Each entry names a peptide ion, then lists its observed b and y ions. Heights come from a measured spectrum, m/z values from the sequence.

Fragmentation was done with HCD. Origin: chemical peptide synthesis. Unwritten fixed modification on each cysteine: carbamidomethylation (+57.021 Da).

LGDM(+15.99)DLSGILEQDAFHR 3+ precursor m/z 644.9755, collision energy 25
171.113,4 [b2] 175.119,3 [y1] 230.127,1 [y3^2]
265.645,1 [y4^2] 286.140,2 [b3] 312.178,2 [y2]
323.159,1 [y5^2] 387.188,2 [y6^2] 433.175,1 [b4]
451.709,3 [y7^2] 459.246,3 [y3] 508.251,5 [y8^2]
530.283,3 [y4] 548.202,2 [b5] 593.304,3 [y10^2]
636.820,9 [y11^2] 645.310,100 [y5] 661.286,1 [b6]
693.362,3 [y12^2] 748.318,1 [b7] 750.876,6 [y13^2]
773.369,5 [y6] 805.340,4 [b8] 824.393,4 [y14^2]
881.907,4 [y15^2] 902.411,7 [y7] 910.418,13 [y16^2]
918.424,6 [b9] 1015.496,3 [y8] 1031.508,2 [b10]
1160.550,1 [b11] 1185.601,1 [y10] 1272.633,1 [y11]

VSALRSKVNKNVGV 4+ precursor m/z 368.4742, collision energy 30
118.086,31 [y1] 175.108,34 [y2] 187.108,3 [b2]
274.176,2 [y3] 371.732,17 [b7^2] 388.219,2 [y4]
399.907,3 [b11^3] 405.251,3 [y11^3] 428.930,16 [y12^3]
429.264,13 [y8^2] 451.937,4 [b13^3] 457.940,100 [y13^3]
516.314,8 [y5] 527.330,4 [b5] 542.335,7 [b10^2]
550.830,7 [y10^2] 599.357,31 [b11^2] 607.372,24 [y11^2]
614.362,6 [b6] 630.357,16 [y6] 642.891,9 [y12^2]
729.425,2 [y7] 742.457,4 [b7]

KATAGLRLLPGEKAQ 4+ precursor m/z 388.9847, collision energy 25
147.076,3 [y1] 200.139,1 [b2] 218.114,2 [y2]
233.482,1 [b7^3] 301.187,1 [b3] 315.166,41 [y6^2]
346.208,5 [y3] 349.719,11 [b7^2] 372.224,1 [b4]
406.261,42 [b8^2] 429.246,1 [b5] 462.803,100 [b9^2]
469.621,2 [b14^3] 475.251,11 [y4] 532.273,32 [y5]
539.840,6 [b11^2] 591.354,1 [y11^2] 604.362,2 [b12^2]
629.325,13 [y6] 811.515,1 [b8]

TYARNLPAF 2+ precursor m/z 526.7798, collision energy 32
166.086,41 [y1] 237.123,63 [y2] 265.118,8 [b2]
303.653,2 [b5^2] 334.176,38 [y3] 359.206,1 [y6^2]
360.195,12 [b6^2] 394.724,13 [y7^2] 408.722,9 [b7^2]
447.260,1 [y4] 492.257,7 [b4] 606.299,36 [b5]
717.404,6 [y6] 719.383,100 [b6] 788.441,58 [y7]
816.436,2 [b7] 887.473,46 [b8] 951.505,5 [y8]

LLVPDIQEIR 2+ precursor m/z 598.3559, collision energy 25
175.119,1 [y1] 227.175,61 [b2] 326.244,19 [b3]
417.246,1 [y3] 435.738,57 [y7^2] 485.272,29 [y8^2]
545.304,2 [y4] 658.388,3 [y5] 773.415,2 [y6]
870.468,100 [y7] 969.536,14 [y8] 1082.620,1 [y9]